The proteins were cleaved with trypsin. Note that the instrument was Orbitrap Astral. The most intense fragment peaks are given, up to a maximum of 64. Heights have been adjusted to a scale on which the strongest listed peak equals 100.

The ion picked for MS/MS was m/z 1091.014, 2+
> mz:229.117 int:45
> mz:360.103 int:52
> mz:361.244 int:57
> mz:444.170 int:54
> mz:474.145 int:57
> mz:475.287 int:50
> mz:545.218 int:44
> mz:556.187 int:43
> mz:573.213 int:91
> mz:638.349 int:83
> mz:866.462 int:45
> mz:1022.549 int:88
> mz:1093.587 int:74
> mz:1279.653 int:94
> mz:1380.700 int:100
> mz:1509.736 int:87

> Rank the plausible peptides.
1) VNDDEVETGEAGVDIYNLTK (confidence 0.99)

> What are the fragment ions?
361.244 -> y3, 475.287 -> y4, 638.349 -> y5, 866.462 -> y7, 1022.549 -> y9, 1093.587 -> y10, 1279.653 -> y12, 1380.700 -> y13, 1509.736 -> y14, 444.170 -> b4, 573.213 -> b5, 556.187 -> b5-17, 545.218 -> a5, 229.117 -> EV internal, 360.103 -> DDE internal, 474.145 -> NDDE internal

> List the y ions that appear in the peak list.
y3, y4, y5, y7, y9, y10, y12, y13 and y14.